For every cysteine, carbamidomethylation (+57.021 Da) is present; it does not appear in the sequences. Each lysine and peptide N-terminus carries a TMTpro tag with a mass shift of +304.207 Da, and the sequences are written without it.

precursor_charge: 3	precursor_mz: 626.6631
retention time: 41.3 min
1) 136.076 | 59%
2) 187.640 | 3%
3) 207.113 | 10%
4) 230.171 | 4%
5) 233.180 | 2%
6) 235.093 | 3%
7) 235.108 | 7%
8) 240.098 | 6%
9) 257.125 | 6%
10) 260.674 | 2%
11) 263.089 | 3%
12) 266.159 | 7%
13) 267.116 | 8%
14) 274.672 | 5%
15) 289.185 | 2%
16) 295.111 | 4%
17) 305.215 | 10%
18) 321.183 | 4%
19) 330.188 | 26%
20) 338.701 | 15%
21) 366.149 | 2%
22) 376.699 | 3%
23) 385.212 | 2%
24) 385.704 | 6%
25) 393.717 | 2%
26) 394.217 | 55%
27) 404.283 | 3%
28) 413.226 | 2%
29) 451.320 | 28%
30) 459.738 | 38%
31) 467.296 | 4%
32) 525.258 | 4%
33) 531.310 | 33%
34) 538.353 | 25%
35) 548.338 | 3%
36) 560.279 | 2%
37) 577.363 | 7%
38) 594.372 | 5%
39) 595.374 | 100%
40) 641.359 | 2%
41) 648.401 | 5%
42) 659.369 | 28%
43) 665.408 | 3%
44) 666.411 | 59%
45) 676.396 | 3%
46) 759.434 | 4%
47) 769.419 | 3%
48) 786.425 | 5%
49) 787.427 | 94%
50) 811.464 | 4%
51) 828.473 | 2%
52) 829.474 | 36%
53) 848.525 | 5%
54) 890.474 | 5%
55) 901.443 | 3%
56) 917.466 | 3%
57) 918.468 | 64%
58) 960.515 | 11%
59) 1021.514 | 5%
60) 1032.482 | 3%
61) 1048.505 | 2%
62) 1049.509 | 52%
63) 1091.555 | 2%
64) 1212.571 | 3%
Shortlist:
- PEQQMMYAGSK (prob. 0.99)
Elemental formula: C69[13C]14H134N16[15N]4O24S2; Theoretical neutral mass: 1876.9672 Da; Error: +0.1 ppm; Matched intensity: 75%; Bonds covered: 9 of 10
Assignments:
136.076	imm Y
207.113	internal YA-CO
235.093	internal MM-CO
235.108	internal YA
257.125	internal QQ
260.674	y2-H2O^2
263.089	internal MM
267.116	internal MY-CO
289.185	y3-H2O^2
295.111	internal MY
305.215	whole tag
366.149	internal MYA
451.320	y1
531.310	b2
538.353	y2
577.363	y3-H2O
595.374	y3
641.359	b3-H2O
648.401	y4-H2O
659.369	b3
666.411	y4
759.434	a4
769.419	b4-H2O
787.427	b4
811.464	y5-H2O
829.474	y5
890.474	a5
901.443	b5-NH3
918.468	b5
960.515	y6
1021.514	a6
1032.482	b6-NH3
1049.509	b6
1091.555	y7
1212.571	b7

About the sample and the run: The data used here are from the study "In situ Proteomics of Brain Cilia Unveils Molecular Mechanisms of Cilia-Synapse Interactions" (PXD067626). Taxonomy: Mus musculus. Conditions of this sample: extract: streptavidin-enriched biotinylated proteins; fraction: fraction 6. Digestion of the proteins employed trypsin. These are HCD spectra.